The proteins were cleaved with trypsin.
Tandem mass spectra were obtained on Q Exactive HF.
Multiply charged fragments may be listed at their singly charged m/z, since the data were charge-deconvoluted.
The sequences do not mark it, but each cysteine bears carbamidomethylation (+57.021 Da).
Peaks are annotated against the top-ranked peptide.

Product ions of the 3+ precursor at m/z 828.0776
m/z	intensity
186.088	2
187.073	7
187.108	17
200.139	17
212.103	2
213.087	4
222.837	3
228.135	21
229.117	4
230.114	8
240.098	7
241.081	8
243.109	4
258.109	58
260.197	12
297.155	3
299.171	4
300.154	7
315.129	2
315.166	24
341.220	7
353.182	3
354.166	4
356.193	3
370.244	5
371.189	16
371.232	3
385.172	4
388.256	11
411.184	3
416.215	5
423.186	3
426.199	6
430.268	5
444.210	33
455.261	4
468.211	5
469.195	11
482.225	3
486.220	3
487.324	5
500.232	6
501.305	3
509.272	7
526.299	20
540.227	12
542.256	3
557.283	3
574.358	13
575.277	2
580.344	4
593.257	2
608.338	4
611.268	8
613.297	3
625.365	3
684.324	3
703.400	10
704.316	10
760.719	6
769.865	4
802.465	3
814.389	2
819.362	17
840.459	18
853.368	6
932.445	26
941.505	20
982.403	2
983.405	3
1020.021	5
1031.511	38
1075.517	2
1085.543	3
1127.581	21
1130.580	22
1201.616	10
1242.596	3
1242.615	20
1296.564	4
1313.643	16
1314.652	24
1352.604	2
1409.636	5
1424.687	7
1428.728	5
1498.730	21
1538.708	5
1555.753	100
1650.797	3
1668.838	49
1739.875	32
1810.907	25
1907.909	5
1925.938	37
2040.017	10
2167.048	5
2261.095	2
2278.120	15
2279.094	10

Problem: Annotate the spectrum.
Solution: y2+ +LK = 260.197 | y3+ +Q = 388.256 | y4+ +V = 487.324 | y5+ +S = 574.358 | y6+ +E = 703.400 | y7+ +H = 840.459 | y8+ +T = 941.505 | y9+ +W = 1127.581 | y10+ +D = 1242.615 | y11+ +A = 1313.643 | y13+ +GQ = 1498.730 | y14+ +G = 1555.753 | y15+ +L = 1668.838 | y16+ +A = 1739.875 | y17+ +A = 1810.907 | y18+ +D = 1925.938 | y19++ +I = 1020.021 | b2+ +SV = 187.108 | b3+ +Q = 315.166 | b4+ +E = 444.210 | b8+ = 814.389 | y3-H2O+ = 370.244 | y3-NH3+ = 371.232 | y10-NH3++ = 613.297 | y12-NH3+ = 1424.687 | y14-NH3++ = 769.865 | y21-H2O+ = 2278.120 | y21-NH3+ = 2279.094 | b3-H2O+ = 297.155 | b4-H2O+ = 426.199 | a4+ = 416.215 | int(GQ) = 186.088 | int(DA) = 187.073 | int(VQ-CO) = 200.139 | int(VQ) = 228.135 | int(ID) = 229.117 | int(QE-CO) = 230.114 | int(QE-H2O) = 240.098 | int(GGQ) = 243.109 | int(QE) = 258.109 | int(ALGG) = 299.171 | int(IDA) = 300.154 | int(QAD) = 315.129 | int(VQL) = 341.220 | int(LGGQ) = 356.193 | int(QEID) = 486.220 | y11+ 13C = 1314.652

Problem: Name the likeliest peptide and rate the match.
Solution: SVQEIDAALGGQADWTHESVQLK
Chance of being right: 99%

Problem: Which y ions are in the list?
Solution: y2, y3, y4, y5, y6, y7, y8, y9, y10, y11, y13, y14, y15, y16, y17, y18 and y19.

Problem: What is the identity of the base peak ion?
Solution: The signal at m/z 1555.753 is annotated y14+: the last 14 residues (GGQADWTHESVQLK), charge 1+.

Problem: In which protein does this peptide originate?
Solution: RNB domain-containing protein (BJF96_g1360, A0AA44WQX0), residues 876 to 898; it is shared, with other genes numbering 1.

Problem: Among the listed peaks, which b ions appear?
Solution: b2, b3, b4 and b8.